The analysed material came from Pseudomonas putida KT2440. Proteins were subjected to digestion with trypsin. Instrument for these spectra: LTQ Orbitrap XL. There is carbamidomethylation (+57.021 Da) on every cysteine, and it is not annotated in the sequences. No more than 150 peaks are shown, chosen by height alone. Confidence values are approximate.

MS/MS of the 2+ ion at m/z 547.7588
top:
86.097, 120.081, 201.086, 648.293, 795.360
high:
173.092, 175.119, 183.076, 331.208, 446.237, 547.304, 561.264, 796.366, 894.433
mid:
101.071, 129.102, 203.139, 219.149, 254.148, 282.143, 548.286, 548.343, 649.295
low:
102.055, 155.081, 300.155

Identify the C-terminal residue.
R (arginine).

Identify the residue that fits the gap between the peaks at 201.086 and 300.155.
gap=99.069; residue=valine (V); residue mass=99.068

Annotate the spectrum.
175.12 [y1+ +R], 331.21 [y3+ +GV], 446.24 [y4+ +D], 561.26 [y5+ +D], 648.29 [y6+ +S], 795.36 [y7+ +F], 894.43 [y8+ +V], 201.09 [b2+ +EA], 300.16 [b3+ +V], 183.08 [b2-H2O+], 282.14 [b3-H2O+], 102.06 [a1+], 173.09 [a2+], 120.08 [imm F], 649.30 [y6+ isotope], 796.37 [y7+ isotope]

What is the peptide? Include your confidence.
EAVFSDDGVR - confident

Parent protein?
UDP-N-acetylmuramoyl-L-alanyl-D-glutamate--2,6-diaminopimelate ligase (murE, Q88N81), residues 275 to 284.

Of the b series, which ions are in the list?
b2 and b3.